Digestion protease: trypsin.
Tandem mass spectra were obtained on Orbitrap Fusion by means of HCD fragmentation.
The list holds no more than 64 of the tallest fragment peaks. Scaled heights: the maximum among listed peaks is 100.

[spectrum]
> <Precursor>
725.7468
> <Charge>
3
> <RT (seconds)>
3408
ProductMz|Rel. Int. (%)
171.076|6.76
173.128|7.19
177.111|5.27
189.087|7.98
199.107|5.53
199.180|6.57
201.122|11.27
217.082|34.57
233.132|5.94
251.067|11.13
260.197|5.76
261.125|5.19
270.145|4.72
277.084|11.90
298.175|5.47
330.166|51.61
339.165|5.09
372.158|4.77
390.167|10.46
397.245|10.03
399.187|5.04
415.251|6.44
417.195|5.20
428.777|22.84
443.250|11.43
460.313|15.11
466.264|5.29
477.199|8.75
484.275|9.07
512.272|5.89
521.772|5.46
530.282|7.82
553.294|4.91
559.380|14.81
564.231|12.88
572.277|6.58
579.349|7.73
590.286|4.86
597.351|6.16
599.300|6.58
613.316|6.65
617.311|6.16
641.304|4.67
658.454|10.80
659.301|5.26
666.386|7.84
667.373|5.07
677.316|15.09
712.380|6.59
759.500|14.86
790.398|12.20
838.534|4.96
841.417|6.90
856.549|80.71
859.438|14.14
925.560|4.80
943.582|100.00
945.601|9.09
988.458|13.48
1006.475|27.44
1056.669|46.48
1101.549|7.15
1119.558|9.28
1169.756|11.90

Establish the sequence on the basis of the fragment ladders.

Neutral precursor mass: 2174.219 Da, from m/z 725.7468 at charge 3+.

y ions in order from the C-terminus, measured from water plus a proton (19.018):
y2 260.197: +241.179 = a gap, perhaps K + L/I
y4 460.313: +200.116 = a gap, perhaps L/I + S, or T + V
y5 559.380: +99.067 = V
y6 658.454: +99.074 = V
y7 759.500: +101.046 = T
y8 856.549: +97.049 = P
y9 943.582: +87.033 = S
y10 1056.669: +113.087 = L/I
y11 1169.756: +113.087 = L/I
Taking the last y ion from MH+ leaves 1005.47 = an unresolved gap

Take a proton (1.007) as the start and read the b series from the N-terminus:
b2 217.082: +216.075 = a gap, perhaps C + L/I, or D + T, or E + S
b3 330.166: +113.084 = L/I
b4 443.250: +113.084 = L/I
b5 530.282: +87.032 = S
b6 617.311: +87.029 = S
b8 859.438: +242.127 = a gap, perhaps E + L/I, or K + N
b9 1006.475: +147.037 = M(+15.99)
b10 1119.558: +113.083 = L/I

Reading, N- to C-terminus: <gap 216.075>LLSS<gap 242.127>M[Oxidation]LLSPTVV<gap 200.116><gap 241.179> (unresolved stretches are given as masses). Mass does not tell L from I, so L stands for either.

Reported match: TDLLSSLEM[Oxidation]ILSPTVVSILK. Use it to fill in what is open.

- TD: calculated 216.075, observed 216.075
- LE: calculated 242.127, observed 242.127
- SI: calculated 200.116, observed 200.116
- LK: calculated 241.179, observed 241.179
Its calculated mass is 2174.212 Da, and the precursor gives 2174.219.

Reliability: secure
Fragment ions:
| m/z | ion |
|---|---|
| 173.128 | int(LS-CO) |
| 189.087 | a2 |
| 199.107 | int(PT) |
| 201.122 | int(LS) |
| 217.082 | b2 |
| 233.132 | int(M[Oxidation]I-CO) |
| 260.197 | y2 |
| 261.125 | int(M[Oxidation]I) |
| 277.084 | int(EM[Oxidation]) |
| 298.175 | int(LSP) |
| 330.166 | b3 |
| 372.158 | int(LEM[Oxidation]-H2O) |
| 390.167 | int(LEM[Oxidation]) |
| 397.245 | int(PTVV) |
| 415.251 | a4 |
| 417.195 | int(SSLE) |
| 428.777 | y8++ |
| 443.250 | b4 |
| 460.313 | y4 |
| 477.199 | int(SLEM[Oxidation]) |
| 484.275 | int(PTVVS) |
| 512.272 | b5-H2O |
| 530.282 | b5 |
| 559.380 | y5 |
| 599.300 | b6-H2O |
| 617.311 | b6 |
| 658.454 | y6 |
| 759.500 | y7 |
| 838.534 | y8-H2O |
| 856.549 | y8 |
| 859.438 | b8 |
| 943.582 | y9 |
| 988.458 | b9-H2O |
| 1006.475 | b9 |
| 1056.669 | y10 |
| 1101.549 | b10-H2O |
| 1119.558 | b10 |
| 1169.756 | y11 |